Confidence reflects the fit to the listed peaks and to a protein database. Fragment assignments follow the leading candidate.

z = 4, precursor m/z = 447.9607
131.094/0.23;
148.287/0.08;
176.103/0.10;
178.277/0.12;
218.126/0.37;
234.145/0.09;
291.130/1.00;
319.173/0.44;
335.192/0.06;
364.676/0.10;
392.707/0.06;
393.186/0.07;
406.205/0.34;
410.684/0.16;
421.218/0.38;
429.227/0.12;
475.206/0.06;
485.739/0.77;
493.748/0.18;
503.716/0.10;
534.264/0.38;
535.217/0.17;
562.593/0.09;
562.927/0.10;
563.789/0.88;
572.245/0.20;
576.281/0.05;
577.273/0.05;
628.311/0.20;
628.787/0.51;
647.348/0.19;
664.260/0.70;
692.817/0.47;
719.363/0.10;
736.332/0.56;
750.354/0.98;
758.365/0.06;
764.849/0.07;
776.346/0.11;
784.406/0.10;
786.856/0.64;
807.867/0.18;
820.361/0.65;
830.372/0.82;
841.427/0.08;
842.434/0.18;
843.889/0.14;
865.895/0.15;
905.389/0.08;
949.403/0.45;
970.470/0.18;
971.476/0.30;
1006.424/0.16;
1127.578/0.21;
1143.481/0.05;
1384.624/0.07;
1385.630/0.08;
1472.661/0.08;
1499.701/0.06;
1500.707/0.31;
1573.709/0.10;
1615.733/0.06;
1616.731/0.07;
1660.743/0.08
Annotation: {"y2 +SK": 234.145, "y3 +T": 335.192, "z1 +K": 131.094, "z2 +S": 218.126, "z3 +T": 319.173, "z4 +S": 406.205, "z5 +Q": 534.264, "z6 +L": 647.348, "z7 +H": 784.406, "z7(2+)": 392.707, "z8 +G": 841.427, "z8(2+)": 421.218, "z9 +E": 970.470, "z9(2+)": 485.739, "z10(2+) +R": 563.789, "z11(2+) +E": 628.311, "z13 +M(ox)P": 1499.701, "z13(2+)": 750.354, "z14(2+) +D": 807.867, "z15(3+) +A": 562.593, "c2 +SA": 176.103, "c3 +D": 291.130, "c5 +M(ox)P": 535.217, "c6 +E": 664.260, "c7 +R": 820.361, "c7(2+)": 410.684, "c8 +E": 949.403, "c8(2+)": 475.206, "c9 +G": 1006.424, "c9(2+)": 503.716, "c10 +H": 1143.481, "c10(2+)": 572.245, "c11(2+) +L": 628.787, "c12 +Q": 1384.624, "c12(2+)": 692.817, "c13(2+) +S": 736.332, "c14(2+) +T": 786.856, "c15(2+) +S": 830.372, "z8+H": 842.434, "z9+H": 971.476, "z10+H": 1127.578, "z13+H": 1500.707, "z14+H": 1615.733, "z15(3+) isotope": 562.927, "c12 isotope": 1385.630, "z14+H isotope": 1616.731}
Leading candidate: SADM(ox)PEREGHLQSTSK - 0.99
Modifications: oxidation on M4
Chemical formula: C71H117N23O29S
Theoretical neutral mass: 1787.8108 Da
Precursor error: +1.6 ppm
Share of listed intensity explained: 89%
Protein's organism: Mus musculus
Measured neutral mass: 1787.814 Da
Order taken from the database: M4-P5

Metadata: Species: Mus musculus. Synaptosomes cross-linked with 1 mM DSSO, urea denaturation, DTT/iodoacetamide, Lys-C and trypsin digestion, C18 desalting, SCX fractionation; C18 reversed-phase LC, Orbitrap Fusion CID-MS2-MS3-ETD-MS2. Recorded for this sample: material: hippocampal synaptosomes; treatment: DSSO cross-linking. The proteins had been digested by trypsin. Setup: LTQ Orbitrap, ETD.